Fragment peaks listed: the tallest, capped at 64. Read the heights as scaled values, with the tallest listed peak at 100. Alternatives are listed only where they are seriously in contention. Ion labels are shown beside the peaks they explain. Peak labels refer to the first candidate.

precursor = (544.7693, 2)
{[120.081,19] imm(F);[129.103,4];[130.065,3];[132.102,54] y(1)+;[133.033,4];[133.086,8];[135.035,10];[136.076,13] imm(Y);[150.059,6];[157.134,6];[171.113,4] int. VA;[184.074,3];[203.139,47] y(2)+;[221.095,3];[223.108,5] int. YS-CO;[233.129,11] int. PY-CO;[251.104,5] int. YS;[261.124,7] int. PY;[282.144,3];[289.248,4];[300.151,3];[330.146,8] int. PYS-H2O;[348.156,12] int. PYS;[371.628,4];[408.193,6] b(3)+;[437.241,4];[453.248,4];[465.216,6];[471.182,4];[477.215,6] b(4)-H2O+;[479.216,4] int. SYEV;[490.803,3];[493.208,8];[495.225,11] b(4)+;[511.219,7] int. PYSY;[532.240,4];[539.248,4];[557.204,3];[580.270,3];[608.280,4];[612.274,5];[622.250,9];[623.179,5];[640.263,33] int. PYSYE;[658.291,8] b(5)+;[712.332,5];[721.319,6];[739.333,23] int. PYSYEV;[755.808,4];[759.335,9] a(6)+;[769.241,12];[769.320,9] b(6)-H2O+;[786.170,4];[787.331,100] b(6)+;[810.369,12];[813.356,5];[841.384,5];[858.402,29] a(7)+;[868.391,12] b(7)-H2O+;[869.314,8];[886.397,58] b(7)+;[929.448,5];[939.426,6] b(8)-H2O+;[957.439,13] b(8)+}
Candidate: FPYSYEVAL - 99%
Modified residues: none
Calculated monoisotopic mass: 1087.5226 Da
Precursor error: +1.3 ppm
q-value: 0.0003
Protein match: Fibronectin type III domain-containing protein 3B (FNDC3B, Q53EP0)
Neutral mass: 1087.524 Da

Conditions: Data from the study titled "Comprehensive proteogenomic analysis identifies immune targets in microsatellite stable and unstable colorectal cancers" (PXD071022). Sample species: Homo sapiens. Sample details: material: primary tumor tissue (large intestine); clinical group: colorectal adenocarcinoma; extract: HLA class I peptides (W6/32 immunoprecipitation). Enzyme: none (no digestion step). The instrument was Orbitrap Ascend.